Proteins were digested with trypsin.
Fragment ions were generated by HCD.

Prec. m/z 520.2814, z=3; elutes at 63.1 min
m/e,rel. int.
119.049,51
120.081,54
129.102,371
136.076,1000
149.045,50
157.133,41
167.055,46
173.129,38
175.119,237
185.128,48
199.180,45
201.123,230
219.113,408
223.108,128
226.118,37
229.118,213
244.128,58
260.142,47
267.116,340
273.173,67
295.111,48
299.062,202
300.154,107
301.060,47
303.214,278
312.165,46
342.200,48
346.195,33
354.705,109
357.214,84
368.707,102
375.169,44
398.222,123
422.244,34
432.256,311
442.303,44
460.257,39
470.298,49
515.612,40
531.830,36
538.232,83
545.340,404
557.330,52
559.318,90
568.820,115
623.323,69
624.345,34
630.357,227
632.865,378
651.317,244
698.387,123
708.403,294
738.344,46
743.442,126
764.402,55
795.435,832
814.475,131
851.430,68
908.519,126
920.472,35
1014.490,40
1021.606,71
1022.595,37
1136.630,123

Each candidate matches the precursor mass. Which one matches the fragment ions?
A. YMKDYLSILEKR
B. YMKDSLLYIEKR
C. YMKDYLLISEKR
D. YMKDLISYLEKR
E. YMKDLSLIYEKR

Candidate D: YMKDLISYLEKR.

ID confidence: very high, 99%
Explained peaks: y1 = 175.119, y2 = 303.214, y3 = 432.256, y4 = 545.340, y4^2 = 273.173, y5 = 708.403, y5^2 = 354.705, y6 = 795.435, y6^2 = 398.222, y7 = 908.519, y8 = 1021.606, y9 = 1136.630, y9^2 = 568.820, y10^2 = 632.865, y10^3 = 422.244, y11^2 = 698.387, b2 = 295.111, b4 = 538.232, b5 = 651.317, b6 = 764.402, b7 = 851.430, b8 = 1014.490, y5-NH3^2 = 346.195, a2 = 267.116, a5 = 623.323, int(IS-CO) = 173.129, int(IS) = 201.123, int(DL) = 229.118, int(KD) = 244.128, int(MK) = 260.142, int(DLI) = 342.200, int(KDL) = 357.214, int(MKD) = 375.169, int(KDLI) = 470.298, Y immonium = 136.076